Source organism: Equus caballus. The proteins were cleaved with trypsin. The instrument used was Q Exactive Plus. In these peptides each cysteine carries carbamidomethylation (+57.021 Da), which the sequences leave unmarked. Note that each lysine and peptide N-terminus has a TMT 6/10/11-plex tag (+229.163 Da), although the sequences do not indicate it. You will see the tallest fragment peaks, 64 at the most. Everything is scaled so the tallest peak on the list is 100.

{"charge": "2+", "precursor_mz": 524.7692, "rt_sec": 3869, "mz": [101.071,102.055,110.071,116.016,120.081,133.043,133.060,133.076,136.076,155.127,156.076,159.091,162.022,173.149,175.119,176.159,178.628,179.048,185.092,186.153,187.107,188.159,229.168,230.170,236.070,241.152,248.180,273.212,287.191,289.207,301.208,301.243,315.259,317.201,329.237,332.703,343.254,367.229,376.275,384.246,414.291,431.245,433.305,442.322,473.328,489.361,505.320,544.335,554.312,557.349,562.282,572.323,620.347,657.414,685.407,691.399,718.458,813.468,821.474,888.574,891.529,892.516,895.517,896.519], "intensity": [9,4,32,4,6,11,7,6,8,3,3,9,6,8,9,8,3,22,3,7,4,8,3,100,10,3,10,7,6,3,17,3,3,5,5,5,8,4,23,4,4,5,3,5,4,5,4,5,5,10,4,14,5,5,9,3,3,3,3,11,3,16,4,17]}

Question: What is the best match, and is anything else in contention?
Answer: {"APSSLQGC": "99%"}

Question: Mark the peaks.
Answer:
101.071,immonium Q
133.043,immonium C(cam)
179.048,y1
230.170,intact tag
236.070,y2
273.212,a1
301.208,b1
554.312,b4-H2O
572.323,b4
657.414,a5
685.407,b5
813.468,b6